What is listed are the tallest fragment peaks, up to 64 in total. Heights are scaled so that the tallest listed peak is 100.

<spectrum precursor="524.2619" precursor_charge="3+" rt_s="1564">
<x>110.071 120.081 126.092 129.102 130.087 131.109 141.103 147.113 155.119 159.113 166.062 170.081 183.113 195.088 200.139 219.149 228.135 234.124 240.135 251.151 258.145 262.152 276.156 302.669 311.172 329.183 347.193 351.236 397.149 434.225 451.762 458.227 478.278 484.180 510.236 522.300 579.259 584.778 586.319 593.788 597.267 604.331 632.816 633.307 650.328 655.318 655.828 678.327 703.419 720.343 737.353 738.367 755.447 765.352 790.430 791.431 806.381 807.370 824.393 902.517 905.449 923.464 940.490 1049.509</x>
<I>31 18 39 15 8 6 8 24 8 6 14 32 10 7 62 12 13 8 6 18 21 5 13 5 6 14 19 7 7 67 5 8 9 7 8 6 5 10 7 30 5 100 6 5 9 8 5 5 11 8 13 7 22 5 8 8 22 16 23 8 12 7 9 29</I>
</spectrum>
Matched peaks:
147.113 → y1 +K
276.156 → y2 +E
347.193 → y3 +A
434.225 → y4 +S
228.135 → b2 +NI
478.278 → b4 +IH
737.353 → b7 +GSD
824.393 → b8 +S
923.464 → b9 +V
129.102 → y1-H2O
130.087 → y1-NH3
258.145 → y2-H2O
329.183 → y3-H2O
510.236 → y9-NH3^2+
806.381 → b8-H2O
807.370 → b8-NH3
905.449 → b9-H2O
200.139 → a2
195.088 → int(HG)
251.151 → int(IH)
397.149 → int(HGSD)
110.071 → imm. H
Best match: NIIHGSDSVK[Malonyl]SAEK
Conf.: 0.99
Elemental formula: C65H107N19O26
Calculated mass: 1569.7635 Da
Mass error: +0.3 ppm
Share of listed intensity explained: 45%
Cleavages seen: 9 of 13
Taxon: Mus musculus
Precursor neutral mass: 1569.764 Da
Residues the ladder does not order: N1-I2, I3-H4, G5-D7

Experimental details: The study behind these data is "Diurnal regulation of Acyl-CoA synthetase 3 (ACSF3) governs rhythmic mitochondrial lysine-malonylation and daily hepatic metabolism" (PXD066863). Taxonomy: Mus musculus. Sample conditions: material: liver; genotype: Acsf3 knockdown (sh-Acsf3); time: 21 hour; extract: anti-malonyl-lysine antibody enrichment; spike-in: heavy SILAC liver reference mix. The proteins underwent trypsin digestion. Instrument: Orbitrap Exploris 480, HCD.